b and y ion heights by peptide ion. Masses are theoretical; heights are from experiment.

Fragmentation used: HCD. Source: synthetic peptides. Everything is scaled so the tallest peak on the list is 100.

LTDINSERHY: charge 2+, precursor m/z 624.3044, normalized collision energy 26
• [182.081,8] [y(1)]
• [215.139,26] [b(2)]
• [319.140,14] [y(2)]
• [330.166,47] [b(3)]
• [403.183,5] [y(6)++]
• [443.250,6] [b(4)]
• [459.725,35] [y(7)++]
• [475.241,13] [y(3)]
• [517.239,58] [y(8)++]
• [533.767,38] [b(9)++]
• [567.762,82] [y(9)++]
• [604.284,11] [y(4)]
• [691.316,34] [y(5)]
• [805.359,100] [y(6)]
• [918.443,24] [y(7)]
• [929.469,13] [b(8)]
• [1033.470,72] [y(8)]
• [1066.528,8] [b(9)]
• [1134.517,14] [y(9)]

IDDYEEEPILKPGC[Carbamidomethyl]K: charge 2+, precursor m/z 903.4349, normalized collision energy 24
• [147.113,2] [y(1)]
• [229.118,3] [b(2)]
• [307.143,2] [y(2)]
• [344.145,16] [b(3)]
• [364.165,3] [y(3)]
• [456.770,2] [y(8)++]
• [461.218,74] [y(4)]
• [507.209,7] [b(4)]
• [521.292,1] [y(9)++]
• [585.813,3] [y(10)++]
• [589.313,26] [y(5)]
• [636.251,11] [b(5)]
• [650.334,6] [y(11)++]
• [702.397,12] [y(6)]
• [731.866,24] [y(12)++]
• [765.294,12] [b(6)]
• [789.379,38] [y(13)++]
• [815.481,3] [y(7)]
• [846.893,17] [y(14)++]
• [894.336,25] [b(7)]
• [912.534,100] [y(8)]
• [991.389,4] [b(8)]
• [1041.576,23] [y(9)]
• [1104.473,12] [b(9)]
• [1170.619,25] [y(10)]
• [1217.557,12] [b(10)]
• [1299.661,14] [y(11)]
• [1345.652,5] [b(11)]
• [1462.725,2] [y(12)]
• [1499.726,1] [b(13)]
• [1577.752,2] [y(13)]
• [1659.757,1] [b(14)]
• [1692.779,1] [y(14)]

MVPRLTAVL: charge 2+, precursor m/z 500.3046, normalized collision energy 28
• [132.102,22] [y(1)]
• [231.116,20] [b(2)]
• [231.170,7] [y(2)]
• [302.207,1] [y(3)]
• [349.705,1] [b(6)++]
• [385.250,4] [y(7)++]
• [434.757,1] [b(8)++]
• [484.270,1] [b(4)]
• [597.354,1] [b(5)]
• [672.440,1] [y(6)]
• [698.402,4] [b(6)]
• [769.493,100] [y(7)]
• [868.507,29] [b(8)]